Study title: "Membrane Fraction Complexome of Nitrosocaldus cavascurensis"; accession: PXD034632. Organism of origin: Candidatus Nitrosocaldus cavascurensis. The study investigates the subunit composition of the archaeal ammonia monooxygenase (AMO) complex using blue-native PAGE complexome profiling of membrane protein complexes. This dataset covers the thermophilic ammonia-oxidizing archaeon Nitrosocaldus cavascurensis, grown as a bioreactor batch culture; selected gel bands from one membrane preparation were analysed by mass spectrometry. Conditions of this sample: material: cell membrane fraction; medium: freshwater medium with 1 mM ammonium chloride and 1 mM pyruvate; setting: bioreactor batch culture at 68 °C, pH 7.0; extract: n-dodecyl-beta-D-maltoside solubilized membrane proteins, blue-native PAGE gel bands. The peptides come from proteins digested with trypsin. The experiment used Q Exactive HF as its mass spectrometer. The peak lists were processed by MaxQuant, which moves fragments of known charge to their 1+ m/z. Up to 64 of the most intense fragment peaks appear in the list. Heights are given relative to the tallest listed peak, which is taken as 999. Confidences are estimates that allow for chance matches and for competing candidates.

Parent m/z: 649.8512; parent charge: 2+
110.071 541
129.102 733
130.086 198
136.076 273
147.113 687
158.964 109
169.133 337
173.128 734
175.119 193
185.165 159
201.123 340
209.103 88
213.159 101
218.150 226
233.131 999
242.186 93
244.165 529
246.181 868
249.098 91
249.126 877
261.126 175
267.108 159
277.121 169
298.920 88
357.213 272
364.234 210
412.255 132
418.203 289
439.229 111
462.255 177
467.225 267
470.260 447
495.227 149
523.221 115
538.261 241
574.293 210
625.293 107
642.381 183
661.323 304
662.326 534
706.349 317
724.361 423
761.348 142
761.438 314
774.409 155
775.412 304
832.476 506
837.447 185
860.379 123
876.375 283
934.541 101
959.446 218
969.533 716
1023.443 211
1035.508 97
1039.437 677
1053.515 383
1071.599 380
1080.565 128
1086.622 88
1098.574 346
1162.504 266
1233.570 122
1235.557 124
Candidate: SIEHASVITDVK, high
Modifications: none; Monoisotopic mass: 1297.6878 Da; Error: +0.1 ppm; Bond coverage: 9 of 11; Precursor neutral mass: 1297.688 Da; Order not fixed by the main ion series: S1-I2, T9-D10
Interpreted peaks: 246.181 (y2), 173.128 (a2), 129.102 (y1-H2O), 969.533 (y9), 147.113 (y1), 110.071 (immonium H), 832.476 (y8), 724.361 (b7), 1053.515 (b10), 1098.574 (y10), 201.123 (b2), 706.349 (b7-H2O), 761.438 (y7), 467.225 (b4), 538.261 (b5), 130.086 (y1-NH3), 837.447 (b8), 462.255 (y4), 1080.565 (y10-H2O), 439.229 (a4), 625.293 (b6), 1035.508 (b10-H2O)